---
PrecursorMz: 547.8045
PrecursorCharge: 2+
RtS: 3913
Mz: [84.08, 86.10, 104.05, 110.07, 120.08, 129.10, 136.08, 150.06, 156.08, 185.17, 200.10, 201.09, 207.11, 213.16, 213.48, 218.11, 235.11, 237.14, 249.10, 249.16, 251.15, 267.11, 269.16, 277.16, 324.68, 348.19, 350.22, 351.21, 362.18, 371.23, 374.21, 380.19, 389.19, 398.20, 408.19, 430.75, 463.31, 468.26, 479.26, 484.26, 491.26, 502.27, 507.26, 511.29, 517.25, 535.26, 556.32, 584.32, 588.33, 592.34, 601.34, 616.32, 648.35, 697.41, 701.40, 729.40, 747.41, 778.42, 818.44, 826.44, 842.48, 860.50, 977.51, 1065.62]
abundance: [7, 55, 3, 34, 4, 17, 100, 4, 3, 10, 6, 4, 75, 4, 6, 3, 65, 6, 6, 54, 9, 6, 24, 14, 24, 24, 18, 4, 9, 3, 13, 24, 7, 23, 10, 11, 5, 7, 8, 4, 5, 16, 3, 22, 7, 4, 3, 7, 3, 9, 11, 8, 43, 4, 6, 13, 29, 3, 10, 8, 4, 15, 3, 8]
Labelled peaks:
269.16 y2 +HL
398.20 y3 +E
511.29 y4 +I
648.35 y5 +H
324.68 y5++
747.41 y6 +V
374.21 y6++
860.50 y7 +L
430.75 y7++
235.11 b2 +AY
348.19 b3 +L
584.32 b5 +VH
697.41 b6 +I
826.44 b7 +E
251.15 y2-H2O
380.19 y3-H2O
729.40 y6-H2O
207.11 a2
556.32 a5
185.17 LV-CO internal
213.16 LV internal
237.14 VH internal
249.10 EH-H2O internal
249.16 YL-CO internal
267.11 EH internal
277.16 YL internal
350.22 LVH internal
463.31 LVHI internal
479.26 VHIE internal
517.25 HIEH internal
86.10 imm. L/I
110.07 imm. H
136.08 imm. Y
Ranking: {"AYLVHIEHL": 0.99}
Calculated monoisotopic mass: 1093.5920 Da
Precursor error: +2.2 ppm
Explained intensity: 80%
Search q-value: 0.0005
Protein's organism: Homo sapiens
Stretches of unproven order: A1-Y2, H8-L9

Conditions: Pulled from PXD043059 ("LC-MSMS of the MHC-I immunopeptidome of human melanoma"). Source organism: Homo sapiens. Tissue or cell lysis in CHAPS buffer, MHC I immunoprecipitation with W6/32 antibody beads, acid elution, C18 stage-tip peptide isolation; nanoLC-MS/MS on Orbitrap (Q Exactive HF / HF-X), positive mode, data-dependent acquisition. Experimental condition: extract: MHC class I immunoprecipitated peptides. No protease digestion was performed before the peptides were measured.